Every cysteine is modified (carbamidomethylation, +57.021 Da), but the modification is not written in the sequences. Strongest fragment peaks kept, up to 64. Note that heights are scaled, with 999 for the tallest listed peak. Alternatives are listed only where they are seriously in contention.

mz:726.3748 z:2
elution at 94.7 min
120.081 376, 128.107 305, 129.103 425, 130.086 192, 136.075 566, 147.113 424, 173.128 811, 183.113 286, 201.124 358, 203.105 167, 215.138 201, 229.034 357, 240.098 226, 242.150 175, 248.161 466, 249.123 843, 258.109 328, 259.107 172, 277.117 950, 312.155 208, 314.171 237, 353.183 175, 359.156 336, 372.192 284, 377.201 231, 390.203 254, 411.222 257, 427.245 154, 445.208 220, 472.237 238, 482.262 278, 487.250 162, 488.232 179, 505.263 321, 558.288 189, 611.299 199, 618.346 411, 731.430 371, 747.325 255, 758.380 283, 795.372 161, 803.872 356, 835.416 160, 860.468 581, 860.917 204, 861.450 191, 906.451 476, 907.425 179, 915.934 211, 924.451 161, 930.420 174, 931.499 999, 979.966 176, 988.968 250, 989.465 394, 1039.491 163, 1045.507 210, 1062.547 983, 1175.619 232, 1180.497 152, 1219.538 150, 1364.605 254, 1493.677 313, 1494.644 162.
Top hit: EFIMAELLQTEK, 50% / EFIMAELIQTEK, 50%
Interpreted peaks under the best match: 120.081 F immonium; 129.103 y1-H2O; 130.086 y1-NH3; 147.113 y1; 242.150 internal LQ; 249.123 a2; 259.107 b2-H2O; 277.117 b2; 314.171 internal AEL; 359.156 internal QTE; 372.192 b3-H2O; 377.201 y3; 390.203 b3; 445.208 internal IMAE; 472.237 internal LQTE; 487.250 y4-H2O; 488.232 y4-NH3; 505.263 y4; 618.346 y5; 731.430 y6; 860.468 y7; 931.499 y8; 1045.507 y9-NH3; 1062.547 y9; 1175.619 y10

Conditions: Source species: Homo sapiens. Recorded for this sample: material: frontal cortex; clinical group: Alzheimer's disease. The peptides result from digestion with trypsin. Fragmentation by HCD; spectra measured on Orbitrap Eclipse.